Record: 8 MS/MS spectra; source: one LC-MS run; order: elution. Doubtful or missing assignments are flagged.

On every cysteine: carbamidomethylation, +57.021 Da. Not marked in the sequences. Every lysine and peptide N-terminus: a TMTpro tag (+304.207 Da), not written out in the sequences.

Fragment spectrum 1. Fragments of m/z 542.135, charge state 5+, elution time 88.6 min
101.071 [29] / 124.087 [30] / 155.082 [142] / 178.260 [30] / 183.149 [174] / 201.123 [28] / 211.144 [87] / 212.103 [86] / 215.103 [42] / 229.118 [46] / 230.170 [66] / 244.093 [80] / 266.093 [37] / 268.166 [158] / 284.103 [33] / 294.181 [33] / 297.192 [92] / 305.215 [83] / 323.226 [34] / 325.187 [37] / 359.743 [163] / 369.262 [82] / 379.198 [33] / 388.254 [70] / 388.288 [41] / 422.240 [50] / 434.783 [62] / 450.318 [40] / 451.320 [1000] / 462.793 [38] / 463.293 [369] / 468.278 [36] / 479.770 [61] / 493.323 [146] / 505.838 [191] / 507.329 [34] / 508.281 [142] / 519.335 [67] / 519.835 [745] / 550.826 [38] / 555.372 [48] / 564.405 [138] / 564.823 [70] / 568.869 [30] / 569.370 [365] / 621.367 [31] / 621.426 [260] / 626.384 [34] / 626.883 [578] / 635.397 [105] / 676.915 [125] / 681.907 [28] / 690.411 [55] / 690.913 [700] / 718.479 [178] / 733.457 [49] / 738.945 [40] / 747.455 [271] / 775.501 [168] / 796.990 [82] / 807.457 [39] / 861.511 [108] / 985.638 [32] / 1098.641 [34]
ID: KMGLVDQLVEPLGPGIK, probability 0.99
Mods: only the fixed ones | Explained intensity: 80% | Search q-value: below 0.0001 | Observed mass: 2705.639 Da
Fragment ions:
101.071 [29] [Imm-Q] / 124.087 [30] [unknown] / 155.082 [142] [int(GP)] / 178.260 [30] [unknown] / 183.149 [174] [int(PL-28)] / 201.123 [28] [int(VE-28)] / 211.144 [87] [int(PL)] / 212.103 [86] [int(GPG)] / 215.103 [42] [int(VD)] / 229.118 [46] [int(VE)] / 230.170 [66] [unknown] / 244.093 [80] [int(DQ)] / 266.093 [37] [unknown] / 268.166 [158] [int(PLG)] / 284.103 [33] [unknown] / 294.181 [33] [unknown] / 297.192 [92] [unknown] / 305.215 [83] [whole tag] / 323.226 [34] [unknown] / 325.187 [37] [int(LGPG)] / 359.743 [163] [y4^2] / 369.262 [82] [b1^2] / 379.198 [33] [unknown] / 388.254 [70] [y5^2] / 388.288 [41] [unknown] / 422.240 [50] [int(PLGPG)] / 434.783 [62] [b2^2] / 450.318 [40] [unknown] / 451.320 [1000] [y1] / 462.793 [38] [unknown] / 463.293 [369] [b3^2] / 468.278 [36] [unknown] / 479.770 [61] [unknown] / 493.323 [146] [y7^2] / 505.838 [191] [unknown] / 507.329 [34] [unknown] / 508.281 [142] [unknown] / 519.335 [67] [unknown] / 519.835 [745] [b4^2] / 550.826 [38] [unknown] / 555.372 [48] [unknown] / 564.405 [138] [y2] / 564.823 [70] [unknown] / 568.869 [30] [unknown] / 569.370 [365] [b5^2] / 621.367 [31] [unknown] / 621.426 [260] [y3] / 626.384 [34] [unknown] / 626.883 [578] [b6^2] / 635.397 [105] [unknown] / 676.915 [125] [unknown] / 681.907 [28] [b7-18^2] / 690.411 [55] [unknown] / 690.913 [700] [b7^2] / 718.479 [178] [y4] / 733.457 [49] [unknown] / 738.945 [40] [b8-17^2] / 747.455 [271] [b8^2] / 775.501 [168] [y5] / 796.990 [82] [b9^2] / 807.457 [39] [unknown] / 861.511 [108] [b10^2] / 985.638 [32] [y7] / 1098.641 [34] [unknown]

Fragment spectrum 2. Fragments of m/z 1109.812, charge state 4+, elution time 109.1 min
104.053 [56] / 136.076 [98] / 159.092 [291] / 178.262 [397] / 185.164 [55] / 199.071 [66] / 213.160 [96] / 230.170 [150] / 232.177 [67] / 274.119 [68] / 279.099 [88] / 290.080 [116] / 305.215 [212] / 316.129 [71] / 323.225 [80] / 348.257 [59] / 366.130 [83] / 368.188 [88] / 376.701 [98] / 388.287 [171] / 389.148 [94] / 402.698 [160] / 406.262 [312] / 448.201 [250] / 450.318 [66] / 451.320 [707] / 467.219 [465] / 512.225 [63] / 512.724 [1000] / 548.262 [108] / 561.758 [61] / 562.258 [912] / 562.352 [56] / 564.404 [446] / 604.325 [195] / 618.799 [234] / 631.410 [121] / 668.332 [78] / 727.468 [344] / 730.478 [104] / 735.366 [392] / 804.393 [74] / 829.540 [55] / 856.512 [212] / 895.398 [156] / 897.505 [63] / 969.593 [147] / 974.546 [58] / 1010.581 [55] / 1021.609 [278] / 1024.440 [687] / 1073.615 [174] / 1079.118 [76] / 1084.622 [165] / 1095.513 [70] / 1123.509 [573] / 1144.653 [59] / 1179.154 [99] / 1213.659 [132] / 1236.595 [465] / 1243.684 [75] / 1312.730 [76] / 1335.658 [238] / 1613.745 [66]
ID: M[Oxidation]SEMCEVLVYDSWEAEDPTKVVEDIEYLK, probability 0.80 / MSEM[Oxidation]CEVLVYDSWEAEDPTKVVEDIEYLK, probability 0.10
Observed mass: 4435.219 Da
Fragment ions for the leading candidate:
104.053 [56] [Imm-M] / 136.076 [98] [Imm-Y] / 159.092 [291] [Imm-W] / 178.262 [397] [unknown] / 185.164 [55] [unknown] / 199.071 [66] [unknown] / 213.160 [96] [unknown] / 230.170 [150] [unknown] / 232.177 [67] [unknown] / 274.119 [68] [unknown] / 279.099 [88] [unknown] / 290.080 [116] [unknown] / 305.215 [212] [whole tag] / 316.129 [71] [unknown] / 323.225 [80] [unknown] / 348.257 [59] [unknown] / 366.130 [83] [int(YDS)] / 368.188 [88] [unknown] / 376.701 [98] [unknown] / 388.287 [171] [unknown] / 389.148 [94] [int(CEV)] / 402.698 [160] [unknown] / 406.262 [312] [unknown] / 448.201 [250] [unknown] / 450.318 [66] [unknown] / 451.320 [707] [y1] / 467.219 [465] [unknown] / 512.225 [63] [unknown] / 512.724 [1000] [unknown] / 548.262 [108] [unknown] / 561.758 [61] [unknown] / 562.258 [912] [unknown] / 562.352 [56] [unknown] / 564.404 [446] [y2] / 604.325 [195] [b3-64] / 618.799 [234] [unknown] / 631.410 [121] [int(PTK)] / 668.332 [78] [b3] / 727.468 [344] [y3] / 730.478 [104] [int(PTKV)] / 735.366 [392] [b4-64] / 804.393 [74] [unknown] / 829.540 [55] [unknown] / 856.512 [212] [y4] / 895.398 [156] [b5-64] / 897.505 [63] [unknown] / 969.593 [147] [y5] / 974.546 [58] [unknown] / 1010.581 [55] [unknown] / 1021.609 [278] [y12^2] / 1024.440 [687] [b6-64] / 1073.615 [174] [unknown] / 1079.118 [76] [y13^2] / 1084.622 [165] [y6] / 1095.513 [70] [unknown] / 1123.509 [573] [b7-64] / 1144.653 [59] [unknown] / 1179.154 [99] [y15^2] / 1213.659 [132] [y7] / 1236.595 [465] [b8-64] / 1243.684 [75] [y16^2] / 1312.730 [76] [y8] / 1335.658 [238] [b9-64] / 1613.745 [66] [b11-64]

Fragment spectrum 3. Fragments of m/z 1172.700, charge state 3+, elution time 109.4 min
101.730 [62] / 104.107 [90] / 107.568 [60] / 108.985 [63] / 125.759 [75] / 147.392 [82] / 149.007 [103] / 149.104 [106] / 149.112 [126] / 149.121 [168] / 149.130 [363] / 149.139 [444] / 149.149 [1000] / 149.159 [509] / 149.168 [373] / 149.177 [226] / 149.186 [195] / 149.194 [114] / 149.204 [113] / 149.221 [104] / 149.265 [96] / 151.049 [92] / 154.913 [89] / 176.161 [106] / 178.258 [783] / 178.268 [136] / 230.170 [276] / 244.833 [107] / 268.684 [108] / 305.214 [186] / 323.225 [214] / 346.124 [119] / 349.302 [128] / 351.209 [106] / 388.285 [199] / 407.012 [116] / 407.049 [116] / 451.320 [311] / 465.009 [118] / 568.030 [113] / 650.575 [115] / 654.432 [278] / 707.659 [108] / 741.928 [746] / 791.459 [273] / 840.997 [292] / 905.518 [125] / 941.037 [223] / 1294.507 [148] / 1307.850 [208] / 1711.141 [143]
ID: MTKDGLLDVVEALQSPLVDKK, probability 0.90
Mods: only the fixed ones | Explained intensity: 25% | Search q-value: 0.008 | Observed mass: 3515.078 Da
Fragment ions:
101.730 [62] [unknown] / 104.107 [90] [unknown] / 107.568 [60] [unknown] / 108.985 [63] [unknown] / 125.759 [75] [unknown] / 147.392 [82] [unknown] / 149.007 [103] [unknown] / 149.104 [106] [unknown] / 149.112 [126] [unknown] / 149.121 [168] [unknown] / 149.130 [363] [unknown] / 149.139 [444] [unknown] / 149.149 [1000] [unknown] / 149.159 [509] [unknown] / 149.168 [373] [unknown] / 149.177 [226] [unknown] / 149.186 [195] [unknown] / 149.194 [114] [unknown] / 149.204 [113] [unknown] / 149.221 [104] [unknown] / 149.265 [96] [unknown] / 151.049 [92] [unknown] / 154.913 [89] [unknown] / 176.161 [106] [unknown] / 178.258 [783] [unknown] / 178.268 [136] [unknown] / 230.170 [276] [unknown] / 244.833 [107] [unknown] / 268.684 [108] [unknown] / 305.214 [186] [whole tag] / 323.225 [214] [unknown] / 346.124 [119] [unknown] / 349.302 [128] [unknown] / 351.209 [106] [unknown] / 388.285 [199] [unknown] / 407.012 [116] [unknown] / 407.049 [116] [unknown] / 451.320 [311] [y1] / 465.009 [118] [unknown] / 568.030 [113] [unknown] / 650.575 [115] [unknown] / 654.432 [278] [y6^2] / 707.659 [108] [unknown] / 741.928 [746] [b8^2] / 791.459 [273] [b9^2] / 840.997 [292] [b10^2] / 905.518 [125] [b11^2] / 941.037 [223] [b12^2] / 1294.507 [148] [unknown] / 1307.850 [208] [y6] / 1711.141 [143] [unknown]

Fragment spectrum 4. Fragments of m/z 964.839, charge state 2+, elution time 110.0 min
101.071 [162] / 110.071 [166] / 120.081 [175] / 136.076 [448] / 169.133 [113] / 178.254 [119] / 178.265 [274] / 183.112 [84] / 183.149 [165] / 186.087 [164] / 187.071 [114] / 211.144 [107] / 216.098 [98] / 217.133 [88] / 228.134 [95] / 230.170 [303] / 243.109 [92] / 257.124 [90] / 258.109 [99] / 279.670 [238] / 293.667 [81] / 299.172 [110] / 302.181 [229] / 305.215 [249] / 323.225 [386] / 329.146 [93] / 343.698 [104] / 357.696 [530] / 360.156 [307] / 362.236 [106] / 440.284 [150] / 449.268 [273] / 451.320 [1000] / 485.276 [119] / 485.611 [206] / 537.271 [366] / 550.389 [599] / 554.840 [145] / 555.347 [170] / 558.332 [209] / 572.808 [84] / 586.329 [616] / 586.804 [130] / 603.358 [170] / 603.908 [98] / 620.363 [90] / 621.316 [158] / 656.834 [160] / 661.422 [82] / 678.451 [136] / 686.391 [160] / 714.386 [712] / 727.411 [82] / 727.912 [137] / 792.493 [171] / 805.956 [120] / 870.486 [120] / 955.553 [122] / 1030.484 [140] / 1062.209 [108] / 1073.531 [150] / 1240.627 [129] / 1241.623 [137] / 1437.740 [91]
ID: not identified
Observed mass: 1927.663 Da

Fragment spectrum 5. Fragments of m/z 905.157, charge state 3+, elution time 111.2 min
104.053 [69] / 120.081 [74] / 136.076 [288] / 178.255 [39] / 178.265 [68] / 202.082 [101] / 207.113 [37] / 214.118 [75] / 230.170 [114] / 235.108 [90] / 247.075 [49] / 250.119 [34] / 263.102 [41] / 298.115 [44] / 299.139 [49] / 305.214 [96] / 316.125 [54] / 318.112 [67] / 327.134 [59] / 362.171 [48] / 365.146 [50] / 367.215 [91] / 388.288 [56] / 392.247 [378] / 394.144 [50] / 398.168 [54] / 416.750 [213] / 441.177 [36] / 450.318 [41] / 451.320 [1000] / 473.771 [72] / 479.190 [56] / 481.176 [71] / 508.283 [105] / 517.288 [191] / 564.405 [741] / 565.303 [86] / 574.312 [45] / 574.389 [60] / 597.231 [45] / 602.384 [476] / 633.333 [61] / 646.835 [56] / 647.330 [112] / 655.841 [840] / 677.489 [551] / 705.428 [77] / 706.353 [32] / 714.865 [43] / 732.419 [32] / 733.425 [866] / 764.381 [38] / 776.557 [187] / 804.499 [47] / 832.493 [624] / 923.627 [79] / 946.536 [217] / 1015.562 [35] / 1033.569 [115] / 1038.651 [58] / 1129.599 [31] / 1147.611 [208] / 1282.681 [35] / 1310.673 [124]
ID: SPLMVNSNYYAMDFVLIK, probability 0.99
Mods: only the fixed ones | Explained intensity: 76% | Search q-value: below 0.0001 | Observed mass: 2712.449 Da
Fragment ions:
104.053 [69] [Imm-M] / 120.081 [74] [Imm-F] / 136.076 [288] [Imm-Y] / 178.255 [39] [unknown] / 178.265 [68] [unknown] / 202.082 [101] [int(NS)] / 207.113 [37] [int(YA-28)] / 214.118 [75] [int(VN)] / 230.170 [114] [unknown] / 235.108 [90] [int(YA)] / 247.075 [49] [int(MD)] / 250.119 [34] [unknown] / 263.102 [41] [int(DF)] / 298.115 [44] [int(NSN-18)] / 299.139 [49] [int(YY-28)] / 305.214 [96] [whole tag] / 316.125 [54] [int(NSN)] / 318.112 [67] [int(AMD)] / 327.134 [59] [int(YY)] / 362.171 [48] [int(DFV)] / 365.146 [50] [int(SNY)] / 367.215 [91] [unknown] / 388.288 [56] [unknown] / 392.247 [378] [b1] / 394.144 [50] [int(MDF)] / 398.168 [54] [int(YYA)] / 416.750 [213] [unknown] / 441.177 [36] [int(NYY)] / 450.318 [41] [unknown] / 451.320 [1000] [y1] / 473.771 [72] [unknown] / 479.190 [56] [int(NSNY)] / 481.176 [71] [int(YAMD)] / 508.283 [105] [unknown] / 517.288 [191] [unknown] / 564.405 [741] [y2] / 565.303 [86] [unknown] / 574.312 [45] [unknown] / 574.389 [60] [a3] / 597.231 [45] [unknown] / 602.384 [476] [b3] / 633.333 [61] [unknown] / 646.835 [56] [unknown] / 647.330 [112] [unknown] / 655.841 [840] [unknown] / 677.489 [551] [y3] / 705.428 [77] [a4] / 706.353 [32] [unknown] / 714.865 [43] [unknown] / 732.419 [32] [unknown] / 733.425 [866] [b4] / 764.381 [38] [unknown] / 776.557 [187] [y4] / 804.499 [47] [a5] / 832.493 [624] [b5] / 923.627 [79] [y5] / 946.536 [217] [b6] / 1015.562 [35] [b7-18] / 1033.569 [115] [b7] / 1038.651 [58] [y6] / 1129.599 [31] [b8-18] / 1147.611 [208] [b8] / 1282.681 [35] [a9] / 1310.673 [124] [b9]

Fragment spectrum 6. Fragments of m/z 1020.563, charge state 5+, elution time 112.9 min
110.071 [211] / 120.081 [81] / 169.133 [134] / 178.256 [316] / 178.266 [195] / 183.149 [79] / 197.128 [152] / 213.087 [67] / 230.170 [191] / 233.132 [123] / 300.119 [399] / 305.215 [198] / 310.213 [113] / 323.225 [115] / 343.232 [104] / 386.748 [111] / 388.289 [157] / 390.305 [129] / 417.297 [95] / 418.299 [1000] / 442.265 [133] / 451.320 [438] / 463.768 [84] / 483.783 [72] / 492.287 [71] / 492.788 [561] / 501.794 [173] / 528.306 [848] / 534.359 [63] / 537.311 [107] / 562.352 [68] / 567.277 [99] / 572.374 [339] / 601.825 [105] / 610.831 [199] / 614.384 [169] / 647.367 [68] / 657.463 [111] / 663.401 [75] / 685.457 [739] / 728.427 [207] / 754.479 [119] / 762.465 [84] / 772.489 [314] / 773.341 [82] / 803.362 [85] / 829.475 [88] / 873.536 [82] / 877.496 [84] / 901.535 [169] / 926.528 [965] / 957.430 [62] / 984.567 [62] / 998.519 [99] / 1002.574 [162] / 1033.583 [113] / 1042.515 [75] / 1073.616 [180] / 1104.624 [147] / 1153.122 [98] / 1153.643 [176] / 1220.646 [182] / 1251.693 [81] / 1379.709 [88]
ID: LPGISETAM[Oxidation]IFAGVDVTKEPIPVLPTVHYNMGGIPTNYK, probability 0.90
Mods: oxidation on M9 | Explained intensity: 56% | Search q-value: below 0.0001 | Observed mass: 5097.779 Da
Fragment ions:
110.071 [211] [Imm-H] / 120.081 [81] [Imm-F] / 169.133 [134] [int(PV-28)] / 178.256 [316] [unknown] / 178.266 [195] [unknown] / 183.149 [79] [unknown] / 197.128 [152] [int(PV)] / 213.087 [67] [unknown] / 230.170 [191] [unknown] / 233.132 [123] [unknown] / 300.119 [399] [unknown] / 305.215 [198] [whole tag] / 310.213 [113] [int(IPV)] / 323.225 [115] [unknown] / 343.232 [104] [unknown] / 386.748 [111] [unknown] / 388.289 [157] [unknown] / 390.305 [129] [a1] / 417.297 [95] [unknown] / 418.299 [1000] [b1] / 442.265 [133] [unknown] / 451.320 [438] [y1] / 463.768 [84] [y5^2] / 483.783 [72] [unknown] / 492.287 [71] [unknown] / 492.788 [561] [unknown] / 501.794 [173] [unknown] / 528.306 [848] [unknown] / 534.359 [63] [int(TK)] / 537.311 [107] [unknown] / 562.352 [68] [int(KE)] / 567.277 [99] [unknown] / 572.374 [339] [b3] / 601.825 [105] [unknown] / 610.831 [199] [unknown] / 614.384 [169] [y2] / 647.367 [68] [unknown] / 657.463 [111] [a4] / 663.401 [75] [int(TKE)] / 685.457 [739] [b4] / 728.427 [207] [y3] / 754.479 [119] [b5-18] / 762.465 [84] [int(VTKE)] / 772.489 [314] [b5] / 773.341 [82] [unknown] / 803.362 [85] [unknown] / 829.475 [88] [y4] / 873.536 [82] [a6] / 877.496 [84] [unknown] / 901.535 [169] [b6] / 926.528 [965] [y5] / 957.430 [62] [unknown] / 984.567 [62] [b7-18] / 998.519 [99] [y15^2] / 1002.574 [162] [b7] / 1033.583 [113] [unknown] / 1042.515 [75] [unknown] / 1073.616 [180] [b8] / 1104.624 [147] [unknown] / 1153.122 [98] [y18^2] / 1153.643 [176] [unknown] / 1220.646 [182] [b9] / 1251.693 [81] [unknown] / 1379.709 [88] [unknown]

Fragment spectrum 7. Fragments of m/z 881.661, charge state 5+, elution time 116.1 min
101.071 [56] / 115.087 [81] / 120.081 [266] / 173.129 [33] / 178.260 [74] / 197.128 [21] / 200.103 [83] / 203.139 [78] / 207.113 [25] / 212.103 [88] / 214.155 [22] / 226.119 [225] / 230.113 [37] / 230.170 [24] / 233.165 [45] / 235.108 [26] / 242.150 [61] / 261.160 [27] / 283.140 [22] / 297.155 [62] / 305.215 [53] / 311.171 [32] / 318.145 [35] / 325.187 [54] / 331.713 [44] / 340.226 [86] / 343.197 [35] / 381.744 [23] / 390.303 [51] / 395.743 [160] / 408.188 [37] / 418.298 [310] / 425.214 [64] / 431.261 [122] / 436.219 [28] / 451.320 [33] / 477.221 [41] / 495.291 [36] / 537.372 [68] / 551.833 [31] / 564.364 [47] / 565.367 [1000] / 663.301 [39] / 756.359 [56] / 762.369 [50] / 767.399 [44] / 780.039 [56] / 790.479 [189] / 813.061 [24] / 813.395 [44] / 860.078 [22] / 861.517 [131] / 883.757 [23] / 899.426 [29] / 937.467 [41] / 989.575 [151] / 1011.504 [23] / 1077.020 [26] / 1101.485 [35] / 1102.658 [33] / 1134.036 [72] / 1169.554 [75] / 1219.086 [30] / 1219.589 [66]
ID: LFPQAQIQTVPNAGHWVHSDKPQDFMDAVTSFLA, probability 0.60
Observed mass: 4403.269 Da
Fragment ions:
101.071 [56] [Imm-Q] / 115.087 [81] [unknown] / 120.081 [266] [Imm-F] / 173.129 [33] [unknown] / 178.260 [74] [unknown] / 197.128 [21] [int(VP)] / 200.103 [83] [int(QA)] / 203.139 [78] [y2] / 207.113 [25] [int(SF-28)] / 212.103 [88] [int(PN)] / 214.155 [22] [int(QI-28)] / 226.119 [225] [int(PQ)] / 230.113 [37] [int(QT)] / 230.170 [24] [unknown] / 233.165 [45] [int(FL-28)] / 235.108 [26] [int(SF)] / 242.150 [61] [int(QI)] / 261.160 [27] [int(FL)] / 283.140 [22] [int(PNA)] / 297.155 [62] [int(PQA)] / 305.215 [53] [whole tag] / 311.171 [32] [int(VPN)] / 318.145 [35] [unknown] / 325.187 [54] [int(IQT-18)] / 331.713 [44] [unknown] / 340.226 [86] [unknown] / 343.197 [35] [int(IQT)] / 381.744 [23] [unknown] / 390.303 [51] [a1] / 395.743 [160] [unknown] / 408.188 [37] [unknown] / 418.298 [310] [b1] / 425.214 [64] [int(PQAQ)] / 431.261 [122] [unknown] / 436.219 [28] [unknown] / 451.320 [33] [unknown] / 477.221 [41] [int(PNAGH)] / 495.291 [36] [unknown] / 537.372 [68] [a2] / 551.833 [31] [unknown] / 564.364 [47] [unknown] / 565.367 [1000] [b2] / 663.301 [39] [int(PNAGHW)] / 756.359 [56] [unknown] / 762.369 [50] [unknown] / 767.399 [44] [unknown] / 780.039 [56] [unknown] / 790.479 [189] [b4] / 813.061 [24] [unknown] / 813.395 [44] [unknown] / 860.078 [22] [unknown] / 861.517 [131] [b5] / 883.757 [23] [unknown] / 899.426 [29] [unknown] / 937.467 [41] [unknown] / 989.575 [151] [b6] / 1011.504 [23] [unknown] / 1077.020 [26] [unknown] / 1101.485 [35] [unknown] / 1102.658 [33] [b7] / 1134.036 [72] [unknown] / 1169.554 [75] [unknown] / 1219.086 [30] [unknown] / 1219.589 [66] [unknown]

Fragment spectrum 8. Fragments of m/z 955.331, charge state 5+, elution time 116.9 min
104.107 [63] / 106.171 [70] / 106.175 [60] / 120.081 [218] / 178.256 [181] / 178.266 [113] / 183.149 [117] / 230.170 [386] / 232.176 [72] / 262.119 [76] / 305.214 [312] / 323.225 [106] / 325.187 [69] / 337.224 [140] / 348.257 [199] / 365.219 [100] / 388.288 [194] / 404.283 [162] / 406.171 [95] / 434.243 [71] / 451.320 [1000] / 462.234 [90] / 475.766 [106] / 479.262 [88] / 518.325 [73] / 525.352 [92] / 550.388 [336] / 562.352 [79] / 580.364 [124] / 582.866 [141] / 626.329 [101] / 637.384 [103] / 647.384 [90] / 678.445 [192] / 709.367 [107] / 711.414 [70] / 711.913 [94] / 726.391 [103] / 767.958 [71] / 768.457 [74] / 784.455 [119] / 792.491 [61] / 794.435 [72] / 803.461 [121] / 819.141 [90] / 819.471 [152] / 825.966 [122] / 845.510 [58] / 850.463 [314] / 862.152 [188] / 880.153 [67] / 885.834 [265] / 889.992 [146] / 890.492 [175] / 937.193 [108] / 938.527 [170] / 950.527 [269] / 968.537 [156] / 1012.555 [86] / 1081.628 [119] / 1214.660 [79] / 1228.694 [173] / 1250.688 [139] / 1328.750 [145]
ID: VNVKNEEIDEMIKEAPGPINFTVFLTM[Oxidation]FGEK, probability 0.60 / VNVKNEEIDEM[Oxidation]IKEAPGPINFTVFLTMFGEK, probability 0.25
Observed mass: 4771.619 Da
Fragment ions for the leading candidate:
104.107 [63] [unknown] / 106.171 [70] [unknown] / 106.175 [60] [unknown] / 120.081 [218] [Imm-F] / 178.256 [181] [unknown] / 178.266 [113] [unknown] / 183.149 [117] [unknown] / 230.170 [386] [unknown] / 232.176 [72] [unknown] / 262.119 [76] [unknown] / 305.214 [312] [whole tag] / 323.225 [106] [unknown] / 325.187 [69] [int(PIN)] / 337.224 [140] [unknown] / 348.257 [199] [unknown] / 365.219 [100] [int(PGPI)] / 388.288 [194] [unknown] / 404.283 [162] [b1] / 406.171 [95] [unknown] / 434.243 [71] [unknown] / 451.320 [1000] [y1] / 462.234 [90] [int(NFTV)] / 475.766 [106] [unknown] / 479.262 [88] [int(PGPIN)] / 518.325 [73] [b2] / 525.352 [92] [b4^2] / 550.388 [336] [unknown] / 562.352 [79] [y2-18] / 580.364 [124] [y2] / 582.866 [141] [unknown] / 626.329 [101] [int(PGPINF)] / 637.384 [103] [y3] / 647.384 [90] [unknown] / 678.445 [192] [unknown] / 709.367 [107] [unknown] / 711.414 [70] [b7^2] / 711.913 [94] [b7^2 13C] / 726.391 [103] [unknown] / 767.958 [71] [b8^2] / 768.457 [74] [b8^2 13C] / 784.455 [119] [y4] / 792.491 [61] [unknown] / 794.435 [72] [unknown] / 803.461 [121] [unknown] / 819.141 [90] [b13^3] / 819.471 [152] [b13^3 13C] / 825.966 [122] [unknown] / 845.510 [58] [unknown] / 850.463 [314] [unknown] / 862.152 [188] [b14^3] / 880.153 [67] [unknown] / 885.834 [265] [b15^3] / 889.992 [146] [b10^2] / 890.492 [175] [b10^2 13C] / 937.193 [108] [b17^3] / 938.527 [170] [unknown] / 950.527 [269] [unknown] / 968.537 [156] [y6-64] / 1012.555 [86] [unknown] / 1081.628 [119] [y7-64] / 1214.660 [79] [unknown] / 1228.694 [173] [y8-64] / 1250.688 [139] [unknown] / 1328.750 [145] [unknown]

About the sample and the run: The sample is from Mus musculus. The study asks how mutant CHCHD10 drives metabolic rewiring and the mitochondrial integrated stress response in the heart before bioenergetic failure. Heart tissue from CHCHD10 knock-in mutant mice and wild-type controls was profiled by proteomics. Heart tissue was minced, homogenized and lysed in 9 M urea, 50 mM Tris pH 8 with phosphatase and protease inhibitors. LC-MS/MS was run on an Orbitrap Fusion Lumos. Experimental condition: material: heart. Peptides were produced with trypsin as the protease. Data were collected with HCD fragmentation on Orbitrap Fusion Lumos.